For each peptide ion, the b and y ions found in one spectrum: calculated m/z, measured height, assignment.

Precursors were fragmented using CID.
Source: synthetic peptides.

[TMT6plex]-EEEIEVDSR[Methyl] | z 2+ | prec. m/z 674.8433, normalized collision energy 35
276.167	52	y2
359.213	3	b1
488.255	5	b2
490.262	4	y4
617.298	9	b3
619.305	1	y5
730.382	7	b4
732.389	4	y6
859.425	16	b5
861.431	4	y7
958.493	7	b6
990.474	4	y8
1073.520	100	b7
1160.552	3	b8

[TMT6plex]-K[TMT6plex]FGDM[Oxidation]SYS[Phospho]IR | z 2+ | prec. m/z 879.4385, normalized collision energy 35
288.203	12	y2
455.201	2	y3
570.810	2	b6++
586.228	2	y9++
587.428	14	b1
618.265	5	y4
652.341	4	b7++
705.297	4	y5
734.497	8	b2
735.841	2	b8++
791.518	7	b3
792.383	6	b9++
852.332	40	y6
906.545	100	b4
967.359	2	y7
1024.380	4	y8
1053.580	3	b5
1140.612	4	b6
1171.449	5	y9
1303.676	7	b7
1470.674	2	b8
1583.758	2	b9

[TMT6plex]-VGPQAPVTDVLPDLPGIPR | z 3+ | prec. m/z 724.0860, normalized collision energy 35
272.172	12	y2
329.239	2	b1
385.256	1	y3
432.751	24	y8++
442.277	2	y4
489.293	10	y9++
538.827	5	y10++
539.330	35	y5
596.340	3	y11++
611.371	6	b4
646.864	6	y12++
652.414	5	y6
682.409	21	b5
696.398	6	y13++
744.925	3	y14++
767.441	5	y7
779.461	2	b6
780.443	2	y15++
844.473	6	y16++
864.494	100	y8
878.530	10	b7
892.999	3	y17++
921.510	2	y18++
977.578	15	y9
979.577	6	b8
1076.646	1	y10
1094.604	8	b9
1193.673	8	b10
1292.721	1	y12
1306.757	19	b11
1631.921	1	b14

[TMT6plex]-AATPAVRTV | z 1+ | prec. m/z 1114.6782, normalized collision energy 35
372.244	31	b2
375.235	3	y3
473.292	100	b3
474.303	8	y4
545.341	2	y5
570.345	2	b4
641.382	69	b5
642.393	51	y6
740.450	80	b6
743.441	16	y7
814.478	14	y8
896.552	92	b7
997.599	43	b8

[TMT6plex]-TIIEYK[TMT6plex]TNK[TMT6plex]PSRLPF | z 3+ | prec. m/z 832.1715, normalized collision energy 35
263.139	6	y2
331.218	14	b1
444.302	20	b2
532.324	6	y4
537.337	6	y7++
557.386	20	b3
594.359	3	y8++
603.879	17	b6++
619.356	3	y5
644.882	11	y9++
654.402	11	b7++
686.429	54	b4
711.424	14	b8++
716.409	54	y6
823.511	9	y10++
849.492	6	b5
890.053	23	b9++
905.043	100	y11++
938.579	3	b10++
969.564	40	y12++
982.095	23	b11++
1026.106	43	y13++
1060.146	11	b12++
1073.667	17	y7
1082.648	60	y14++
1116.688	6	b13++
1187.710	9	y8
1206.750	6	b6
1288.757	14	y9
1421.840	6	b8

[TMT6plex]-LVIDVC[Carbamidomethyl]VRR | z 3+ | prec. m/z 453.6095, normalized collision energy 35
175.119	3	y1
295.663	2	y4++
343.254	2	b1
345.197	100	y5++
430.288	2	y3
442.323	4	b2
508.787	1	y8++
555.407	2	b3
590.319	1	y4
592.855	9	b8++
670.434	43	b4
769.502	1	b5

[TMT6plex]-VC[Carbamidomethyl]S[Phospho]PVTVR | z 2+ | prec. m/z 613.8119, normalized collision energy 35
175.119	4	y1
274.187	5	y2
329.239	5	b1
375.235	14	y3
474.303	2	y4
489.269	4	b2
571.356	100	y5
656.268	2	b3
738.355	2	y6
852.389	13	b5
898.385	2	y7
1052.505	2	b7

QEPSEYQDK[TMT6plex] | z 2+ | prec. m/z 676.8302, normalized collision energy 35
258.108	3	b2
376.276	10	y1
491.303	13	y2
548.280	100	y7++
571.236	3	b5
612.801	4	y8++
619.361	20	y3
734.299	2	b6
782.425	21	y4
862.358	1	b7
911.467	2	y5
977.385	1	b8
998.499	1	y6
1095.552	14	y7

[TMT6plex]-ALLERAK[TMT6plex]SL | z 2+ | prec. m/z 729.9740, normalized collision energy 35
301.207	35	b1
402.269	30	y5++
406.763	4	b5++
414.291	38	b2
466.790	2	y6++
523.332	9	y7++
527.375	32	b3
576.392	24	y3
579.874	10	y8++
620.911	75	b7++
647.429	53	y4
656.418	100	b4
664.427	73	b8++
803.530	92	y5
812.519	23	b5
883.556	12	b6
932.573	24	y6
1045.657	37	y7
1158.741	34	y8
1240.814	1	b7

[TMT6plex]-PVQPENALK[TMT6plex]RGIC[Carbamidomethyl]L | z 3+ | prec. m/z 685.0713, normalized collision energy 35
292.133	9	y2
426.291	27	b2
544.844	5	y7++
554.350	73	b3
580.363	27	y8++
618.339	14	y5
637.384	82	y9++
651.403	5	b4
718.437	36	b9++
750.432	100	y11++
780.445	50	b5
796.488	5	b10++
814.461	36	y12++
863.995	18	y13++
881.541	14	b12++
894.488	18	b6
965.525	9	b7
975.597	5	y6
1499.857	9	y11

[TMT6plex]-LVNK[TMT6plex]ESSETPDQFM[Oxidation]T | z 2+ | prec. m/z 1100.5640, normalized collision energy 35
673.390	13	b8++
723.914	17	b9++
754.308	17	y6
829.954	100	b11++
855.355	9	y7
879.906	4	y13++
893.983	43	b12++
913.624	9	b4
967.517	70	b13++
1041.035	30	b14++
1042.666	13	b5
1129.698	4	b6
1216.730	4	b7
1345.773	22	b8
1446.820	39	b9
1658.900	9	b11